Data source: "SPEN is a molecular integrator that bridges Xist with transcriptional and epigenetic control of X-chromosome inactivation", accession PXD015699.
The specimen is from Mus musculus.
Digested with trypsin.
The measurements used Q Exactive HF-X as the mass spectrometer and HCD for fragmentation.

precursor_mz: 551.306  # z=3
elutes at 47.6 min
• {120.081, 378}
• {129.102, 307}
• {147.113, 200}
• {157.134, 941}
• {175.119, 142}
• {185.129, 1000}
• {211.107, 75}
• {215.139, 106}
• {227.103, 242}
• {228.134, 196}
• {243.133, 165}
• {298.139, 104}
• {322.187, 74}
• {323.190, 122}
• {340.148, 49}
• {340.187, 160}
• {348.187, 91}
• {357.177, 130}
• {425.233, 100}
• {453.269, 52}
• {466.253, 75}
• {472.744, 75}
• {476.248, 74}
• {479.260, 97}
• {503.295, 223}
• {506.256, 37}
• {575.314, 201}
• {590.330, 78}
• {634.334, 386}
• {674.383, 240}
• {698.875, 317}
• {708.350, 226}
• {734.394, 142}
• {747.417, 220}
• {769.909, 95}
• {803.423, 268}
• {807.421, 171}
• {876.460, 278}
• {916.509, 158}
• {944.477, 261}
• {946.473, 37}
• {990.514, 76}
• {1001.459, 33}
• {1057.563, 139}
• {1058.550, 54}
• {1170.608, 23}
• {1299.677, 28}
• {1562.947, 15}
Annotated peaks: 147.113 (y1 +K); 506.256 (y5); 708.350 (y7 +TT); 807.421 (y8 +V); 944.477 (y9 +H); 472.744 (y9++); 1057.563 (y10 +L); 698.875 (y13++ +PEI); 466.253 (y13+++); 734.394 (y14++ +A); 769.909 (y15++ +A); 185.129 (b2 +IA); 129.102 (y1-H2O); 157.134 (a2); 215.139 (internal-EI-CO); 227.103 (internal-PE); 243.133 (internal-EI); 298.139 (internal-APE); 340.187 (internal-PEI); 453.269 (internal-PEIL); 590.330 (internal-PEILH)
Top candidate: IAAPEILHVTTSNSAK
ID confidence: high, 99%
Monoisotopic mass: 1650.8941 Da
Backbone bonds with an ion: 9 of 15
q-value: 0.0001
Protein match: Retroelement silencing factor 1 (Resf1, Q5DTW7)
Neutral mass: 1650.896 Da
Order not shown by the fragments: P4-I6, S12-A15
Likely also present: LNELMSQIR (2+), giving 175.119 (y1); 228.134 (b2); 357.177 (b3); 503.295 (y4); 634.334 (y5); 747.417 (y6); 876.460 (y7)